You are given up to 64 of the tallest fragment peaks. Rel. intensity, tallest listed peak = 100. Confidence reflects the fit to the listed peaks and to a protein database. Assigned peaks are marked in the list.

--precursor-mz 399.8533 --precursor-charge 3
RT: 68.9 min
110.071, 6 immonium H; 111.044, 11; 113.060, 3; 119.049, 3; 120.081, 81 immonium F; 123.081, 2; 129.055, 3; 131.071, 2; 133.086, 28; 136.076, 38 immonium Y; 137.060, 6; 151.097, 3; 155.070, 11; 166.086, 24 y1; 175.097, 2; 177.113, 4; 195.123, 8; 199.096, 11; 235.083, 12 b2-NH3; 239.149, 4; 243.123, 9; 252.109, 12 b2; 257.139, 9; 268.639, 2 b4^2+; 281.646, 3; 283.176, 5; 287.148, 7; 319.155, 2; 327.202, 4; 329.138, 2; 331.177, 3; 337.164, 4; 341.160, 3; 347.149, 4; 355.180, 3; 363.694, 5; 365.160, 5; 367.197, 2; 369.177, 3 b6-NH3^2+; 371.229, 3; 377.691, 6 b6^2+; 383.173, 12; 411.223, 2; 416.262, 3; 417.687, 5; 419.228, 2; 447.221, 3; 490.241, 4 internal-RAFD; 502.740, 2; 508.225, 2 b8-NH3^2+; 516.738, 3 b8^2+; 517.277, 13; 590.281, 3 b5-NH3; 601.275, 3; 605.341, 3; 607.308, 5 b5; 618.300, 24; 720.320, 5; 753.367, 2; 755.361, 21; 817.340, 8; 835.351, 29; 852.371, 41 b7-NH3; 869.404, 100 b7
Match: NHQRAFDYF (prob. 99%)
Calculated mass: 1196.5363 Da
Error: +1.5 ppm
Bonds covered: 6 of 8
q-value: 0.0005
Precursor neutral mass: 1196.538 Da
Order not shown by the fragments: N1-H2, Q3-R4

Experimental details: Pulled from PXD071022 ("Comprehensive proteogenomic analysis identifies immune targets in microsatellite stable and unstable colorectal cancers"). In terms of species, the sample is from Homo sapiens. Sample conditions: material: primary tumor tissue (colon); clinical group: colorectal adenocarcinoma; extract: HLA class I peptides (W6/32 immunoprecipitation). Take into account that no protease digestion was applied to these peptides. The instrument was Orbitrap Ascend.